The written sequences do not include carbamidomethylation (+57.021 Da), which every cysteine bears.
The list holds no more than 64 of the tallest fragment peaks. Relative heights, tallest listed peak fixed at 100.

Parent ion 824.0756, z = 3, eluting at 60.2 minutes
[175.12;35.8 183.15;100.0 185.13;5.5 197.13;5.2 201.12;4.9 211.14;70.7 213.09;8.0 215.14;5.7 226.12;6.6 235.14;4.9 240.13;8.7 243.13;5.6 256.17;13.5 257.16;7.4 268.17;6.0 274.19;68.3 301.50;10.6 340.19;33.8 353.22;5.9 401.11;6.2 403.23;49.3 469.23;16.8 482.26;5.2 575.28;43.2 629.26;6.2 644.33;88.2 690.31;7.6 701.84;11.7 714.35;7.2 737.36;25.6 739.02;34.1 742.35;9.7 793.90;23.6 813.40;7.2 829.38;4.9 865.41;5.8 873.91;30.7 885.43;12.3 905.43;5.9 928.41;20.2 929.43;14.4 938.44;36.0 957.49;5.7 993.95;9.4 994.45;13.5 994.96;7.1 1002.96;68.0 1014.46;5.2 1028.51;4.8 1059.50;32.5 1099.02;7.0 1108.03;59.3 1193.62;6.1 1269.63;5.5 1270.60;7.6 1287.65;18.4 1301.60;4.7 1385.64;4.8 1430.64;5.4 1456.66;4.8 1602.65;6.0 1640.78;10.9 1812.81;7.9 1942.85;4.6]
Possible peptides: {"AALPLEECLADGWVVRDGDEVR": "99%"}
Modified residues: only the fixed ones | Theoretical neutral mass: 2469.1958 Da | Precursor mass error: +3.7 ppm | Share of listed intensity explained: 82% | Cleavages seen: 14 of 21 | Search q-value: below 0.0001 | Order not shown by the fragments: A1-L3, G12-R16, G18-D19
Peak labels: y1+ = 175.12 | internal LP-CO = 183.15 | internal AL = 185.13 | internal LP = 211.14 | internal LE-CO = 215.14 | internal LE = 243.13 | b3+ = 256.17 | y2-NH3+ = 257.16 | y2+ = 274.19 | internal PLE = 340.19 | b4+ = 353.22 | y3+ = 403.23 | internal PLEE = 469.23 | y5+ = 575.28 | internal PLEEC = 629.26 | y11++ = 644.33 | y6+ = 690.31 | y12++ = 701.84 | y13++ = 737.36 | y19+++ = 739.02 | y14++ = 793.90 | y7-NH3+ = 829.38 | y15-NH3++ = 865.41 | y15++ = 873.91 | y16-H2O++ = 929.43 | y16++ = 938.44 | y17-H2O++ = 993.95 | y17-NH3++ = 994.45 | y17++ = 1002.96 | y18++ = 1059.50 | b20++ = 1099.02 | y19++ = 1108.03 | y11-H2O+ = 1269.63 | y11+ = 1287.65 | y12-NH3+ = 1385.64

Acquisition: The specimen is from Streptomyces peucetius subsp. caesius. For digestion, trypsin was used. Setup: Q Exactive HF, HCD.